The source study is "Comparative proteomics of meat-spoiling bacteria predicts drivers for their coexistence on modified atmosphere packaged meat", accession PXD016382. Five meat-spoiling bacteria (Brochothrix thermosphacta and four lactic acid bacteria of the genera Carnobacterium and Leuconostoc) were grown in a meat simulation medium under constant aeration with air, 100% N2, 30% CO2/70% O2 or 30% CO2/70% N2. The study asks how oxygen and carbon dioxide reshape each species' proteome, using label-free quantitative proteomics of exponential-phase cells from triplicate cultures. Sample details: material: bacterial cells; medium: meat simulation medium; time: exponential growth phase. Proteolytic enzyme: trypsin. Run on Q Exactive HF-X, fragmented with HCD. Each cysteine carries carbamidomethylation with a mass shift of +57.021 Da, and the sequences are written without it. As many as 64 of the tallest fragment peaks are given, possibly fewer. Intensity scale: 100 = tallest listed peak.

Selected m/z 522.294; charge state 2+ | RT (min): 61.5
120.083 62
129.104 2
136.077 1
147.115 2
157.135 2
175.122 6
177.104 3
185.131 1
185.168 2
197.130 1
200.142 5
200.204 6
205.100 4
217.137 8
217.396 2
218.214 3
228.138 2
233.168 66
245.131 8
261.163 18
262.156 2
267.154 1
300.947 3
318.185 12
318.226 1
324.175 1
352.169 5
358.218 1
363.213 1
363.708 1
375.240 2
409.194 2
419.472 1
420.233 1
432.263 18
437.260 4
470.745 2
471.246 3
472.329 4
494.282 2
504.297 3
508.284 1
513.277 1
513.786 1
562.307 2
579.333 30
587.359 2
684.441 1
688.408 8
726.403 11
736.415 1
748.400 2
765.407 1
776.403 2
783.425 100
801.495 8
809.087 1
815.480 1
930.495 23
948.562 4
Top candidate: LFGFFGLSR
Confidence: 0.99
Lower-ranked matches: n/a
Mods: none; Elemental formula: C52H74N12O11; Intensity explained: 78%; From protein: Large ribosomal subunit assembly factor BipA (typA, A0AAW9JUU0); Species: Carnobacterium maltaromaticum; Order taken from the database: none
Peaks accounted for: 120.08 = imm F; 175.12 = y1; 177.10 = internal-FG-CO; 205.10 = internal-FG; 233.17 = a2; 261.16 = b2; 262.16 = y2; 318.19 = b3; 352.17 = internal-FGF; 363.71 = y6++; 375.24 = y3; 409.19 = internal-GFFG; 432.26 = y4; 513.79 = p-NH3++; 562.31 = y5-NH3; 579.33 = y5; 726.40 = y6; 783.43 = y7; 930.50 = y8